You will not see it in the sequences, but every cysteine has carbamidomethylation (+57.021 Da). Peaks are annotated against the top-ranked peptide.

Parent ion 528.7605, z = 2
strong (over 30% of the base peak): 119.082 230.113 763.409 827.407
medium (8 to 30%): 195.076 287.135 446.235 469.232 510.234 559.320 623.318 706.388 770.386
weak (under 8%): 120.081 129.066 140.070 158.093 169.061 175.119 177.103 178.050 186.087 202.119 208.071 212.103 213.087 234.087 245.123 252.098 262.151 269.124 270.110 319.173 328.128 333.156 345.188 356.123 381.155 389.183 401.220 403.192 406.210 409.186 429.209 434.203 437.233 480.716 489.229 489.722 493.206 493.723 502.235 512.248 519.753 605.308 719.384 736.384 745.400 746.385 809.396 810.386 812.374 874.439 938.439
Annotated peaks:
* 175.119 = y1 +R
* 262.151 = y2 +S
* 409.186 = y3 +M(+15.99)
* 510.234 = y4 +T
* 623.318 = y5 +L
* 770.386 = y6 +F
* 827.407 = y7 +G
* 230.113 = b2 +TQ
* 287.135 = b3 +G
* 434.203 = b4 +F
* 158.093 = y1-NH3
* 245.123 = y2-NH3
* 345.188 = y3-CH4SO
* 446.235 = y4-CH4SO
* 493.206 = y4-NH3
* 559.320 = y5-CH4SO
* 605.308 = y5-H2O
* 706.388 = y6-CH4SO
* 763.409 = y7-CH4SO
* 809.396 = y7-H2O
* 810.386 = y7-NH3
* 938.439 = y8-NH3
* 469.232 = y8-H2O++
* 212.103 = b2-H2O
* 213.087 = b2-NH3
* 269.124 = b3-H2O
* 270.110 = b3-NH3
* 202.119 = a2
* 406.210 = a4
* 519.753 = precursor-H2O++
* 186.087 = int QG
* 333.156 = int QGF
* 120.081 = imm(F)
Ranking:
1) TQGFLTM(+15.99)SR - 0.99
Monoisotopic mass: 1055.5070 Da | Precursor mass error: -0.5 ppm | Matched intensity: 78% | Cleavages seen: 7 of 8 | Measured neutral mass: 1055.506 Da | Order not fixed by the main ion series: T1-Q2

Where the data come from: The sample analysed here came from Homo sapiens. Digestion enzyme: trypsin. The data were collected using HCD fragmentation.